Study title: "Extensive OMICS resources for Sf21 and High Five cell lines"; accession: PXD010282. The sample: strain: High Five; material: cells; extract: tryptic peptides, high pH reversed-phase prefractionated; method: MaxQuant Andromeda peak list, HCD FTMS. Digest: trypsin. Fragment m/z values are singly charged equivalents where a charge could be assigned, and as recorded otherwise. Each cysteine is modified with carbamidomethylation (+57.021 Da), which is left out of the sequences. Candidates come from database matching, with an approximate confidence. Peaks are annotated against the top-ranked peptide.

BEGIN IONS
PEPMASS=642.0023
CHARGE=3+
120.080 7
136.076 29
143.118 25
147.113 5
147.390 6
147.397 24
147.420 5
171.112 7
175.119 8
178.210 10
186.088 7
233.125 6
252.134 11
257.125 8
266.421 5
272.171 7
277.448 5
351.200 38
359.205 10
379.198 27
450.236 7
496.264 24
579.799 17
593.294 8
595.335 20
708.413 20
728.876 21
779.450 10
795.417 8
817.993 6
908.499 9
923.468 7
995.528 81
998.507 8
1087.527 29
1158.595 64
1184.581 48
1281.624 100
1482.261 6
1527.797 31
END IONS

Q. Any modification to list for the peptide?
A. No, nothing to report.

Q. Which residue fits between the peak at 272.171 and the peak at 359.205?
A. The peaks are 87.034 apart, matching serine (S) with residue mass 87.032.

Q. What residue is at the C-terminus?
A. R = arginine.

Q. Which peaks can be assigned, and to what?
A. Y immonium at 136.076, internal-AV-CO at 143.118, internal-AV at 171.112, y1 at 175.119, internal-AN at 186.088, internal-AAN at 257.125, y2 at 272.171, y3 at 359.205, b4-H2O at 379.198, b5-H2O at 450.236, y4 at 496.264, y10 2+ at 579.799, y5 at 595.335, y6 at 708.413, y13 2+ at 728.876, y7 at 779.450, y8 at 908.499, y9 at 995.528, b10-H2O at 998.507, y10 at 1158.595, y14 at 1527.797

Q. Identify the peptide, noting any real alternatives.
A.
1) EPAVAANLYSEALVHSPR: near certain

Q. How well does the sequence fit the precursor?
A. The expected m/z is 642.0023, making the error 0.0 ppm.

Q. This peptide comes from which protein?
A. Tetratricopeptide repeat protein 21B-like (LOC113500604, A0A7E5W9D5, Trichoplusia ni), residues 905 to 922.